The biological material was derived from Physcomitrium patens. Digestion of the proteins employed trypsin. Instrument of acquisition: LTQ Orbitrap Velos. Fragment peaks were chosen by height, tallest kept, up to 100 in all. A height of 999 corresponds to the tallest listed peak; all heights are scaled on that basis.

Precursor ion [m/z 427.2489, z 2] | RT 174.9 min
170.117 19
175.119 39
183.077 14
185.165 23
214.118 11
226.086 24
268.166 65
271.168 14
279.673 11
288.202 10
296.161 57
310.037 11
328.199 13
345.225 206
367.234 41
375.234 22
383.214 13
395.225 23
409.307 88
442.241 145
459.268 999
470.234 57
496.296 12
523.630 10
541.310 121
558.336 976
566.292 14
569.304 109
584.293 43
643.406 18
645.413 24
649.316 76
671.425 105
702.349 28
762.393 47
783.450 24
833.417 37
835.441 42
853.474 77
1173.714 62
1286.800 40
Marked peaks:
175.119 → y1
183.077 → b2
214.118 → int(VN)
268.166 → a3
279.673 → y5²⁺
288.202 → y2
296.161 → b3
328.199 → y3-NH3
345.225 → y3
367.234 → a4
395.225 → b4
442.241 → y4-NH3
459.268 → y4
541.310 → y5-NH3
558.336 → y5
566.292 → b6
671.425 → y6
What it could be: {"[Gln->pyro-Glu]-QAIVNGLR": "near certain, 99%"}
Modifications: cyclisation to pyroglutamate on the N-terminus | Monoisotopic mass: 852.4818 Da | Intensity explained: 76% | Bonds covered: 6 of 7 | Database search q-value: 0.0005 | Protein: Band 7 domain-containing protein (LOC112282597, A9RQZ3) | Protein positions: 208-215 | Protein's organism: Physcomitrium patens | Neutral mass: 852.483 Da